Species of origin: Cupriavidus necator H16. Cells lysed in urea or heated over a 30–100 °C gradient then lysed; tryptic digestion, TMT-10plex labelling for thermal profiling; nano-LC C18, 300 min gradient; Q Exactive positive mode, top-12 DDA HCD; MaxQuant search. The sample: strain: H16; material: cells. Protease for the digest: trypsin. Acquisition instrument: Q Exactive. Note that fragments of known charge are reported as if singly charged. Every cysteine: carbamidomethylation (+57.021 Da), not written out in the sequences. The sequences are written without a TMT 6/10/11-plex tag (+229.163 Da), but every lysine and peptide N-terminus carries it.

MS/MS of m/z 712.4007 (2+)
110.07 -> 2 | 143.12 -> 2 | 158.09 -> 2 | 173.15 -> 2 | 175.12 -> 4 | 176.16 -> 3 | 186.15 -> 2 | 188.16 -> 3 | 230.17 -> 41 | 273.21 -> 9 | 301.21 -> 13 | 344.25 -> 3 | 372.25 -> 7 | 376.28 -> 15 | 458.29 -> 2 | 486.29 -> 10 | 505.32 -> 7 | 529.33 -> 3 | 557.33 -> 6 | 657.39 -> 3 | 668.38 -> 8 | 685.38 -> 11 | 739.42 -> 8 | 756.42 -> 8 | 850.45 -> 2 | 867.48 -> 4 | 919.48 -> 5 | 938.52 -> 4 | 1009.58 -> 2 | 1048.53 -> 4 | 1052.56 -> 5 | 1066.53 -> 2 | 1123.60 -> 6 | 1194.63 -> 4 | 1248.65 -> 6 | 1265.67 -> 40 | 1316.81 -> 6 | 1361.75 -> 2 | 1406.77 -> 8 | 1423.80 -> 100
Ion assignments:
376.28	y1 +K
505.32	y2 +E
668.38	y3 +Y
739.42	y4 +A
867.48	y5 +Q
938.52	y6 +A
1052.56	y7 +N
1123.60	y8 +A
301.21	b1 +A
372.25	b2 +A
486.29	b3 +N
557.33	b4 +A
685.38	b5 +Q
756.42	b6 +A
919.48	b7 +Y
1048.53	b8 +E
850.45	y5-17
273.21	a1
344.25	a2
458.29	a3
529.33	a4
657.39	a5
1423.80	precursor
230.17	whole tag
First choice: AANAQAYEK
Posterior probability: 0.99
Modifications: only the fixed ones
Mass error: -0.3 ppm
Explained intensity: 76%
Bond coverage: 8 of 8
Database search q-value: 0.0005
From protein: Membrane protein involved in colicin uptake (H16_A1430, Q0KBQ6)
Protein positions: 189-197
Precursor neutral mass: 1422.787 Da
Order not fixed by the main ion series: none